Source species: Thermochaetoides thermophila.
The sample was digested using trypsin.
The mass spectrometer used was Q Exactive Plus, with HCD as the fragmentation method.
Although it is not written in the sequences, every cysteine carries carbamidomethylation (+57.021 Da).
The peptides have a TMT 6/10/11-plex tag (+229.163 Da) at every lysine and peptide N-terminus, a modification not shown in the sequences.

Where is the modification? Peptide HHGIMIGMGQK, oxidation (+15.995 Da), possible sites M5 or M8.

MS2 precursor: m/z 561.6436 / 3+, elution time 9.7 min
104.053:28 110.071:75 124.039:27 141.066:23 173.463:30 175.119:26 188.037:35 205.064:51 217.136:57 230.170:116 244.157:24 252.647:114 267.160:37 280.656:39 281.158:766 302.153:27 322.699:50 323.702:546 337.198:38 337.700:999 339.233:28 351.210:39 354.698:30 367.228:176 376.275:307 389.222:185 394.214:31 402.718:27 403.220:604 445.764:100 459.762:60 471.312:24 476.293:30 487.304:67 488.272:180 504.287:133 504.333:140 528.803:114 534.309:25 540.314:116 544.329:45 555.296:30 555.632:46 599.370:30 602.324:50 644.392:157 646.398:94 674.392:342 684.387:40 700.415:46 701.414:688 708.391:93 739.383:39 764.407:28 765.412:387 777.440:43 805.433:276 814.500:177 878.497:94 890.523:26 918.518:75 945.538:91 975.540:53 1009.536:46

b5++ at 403.220, y5 at 765.412 and b5 at 805.433 will fit M8 but will not fit M5. Site assignment: M8 (HHGIMIGM(ox)GQK).

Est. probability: 0.99
Ion assignments:
376.275 → y1
504.333 → y2
708.391 → y4
354.698 → y4++
765.412 → y5
878.497 → y6
1009.536 → y7
367.228 → b1
504.287 → b2
252.647 → b2++
281.158 → b3++
674.392 → b4
337.700 → b4++
805.433 → b5
403.220 → b5++
918.518 → b6
459.762 → b6++
975.540 → b7
488.272 → b7++
487.304 → y2-NH3
244.157 → y2-NH3++
544.329 → y3-NH3
644.392 → y4-CH4SO
322.699 → y4-CH4SO++
701.414 → y5-CH4SO
814.500 → y6-CH4SO
945.538 → y7-CH4SO
394.214 → b5-H2O++
339.233 → a1
476.293 → a2
646.398 → a4
777.440 → a5
890.523 → a6
540.314 → precursor-CH4SO+++
205.064 → internal GM(ox)
302.153 → internal GIM
104.053 → imm M
110.071 → imm H
230.170 → tag ion
Probable co-eluting peptide: ALGQTNQHDLAQR/3 at m/z 560.97, with y1 175.119, b3 471.312, b4 599.370, y5 602.324, b5 700.415, y6 739.383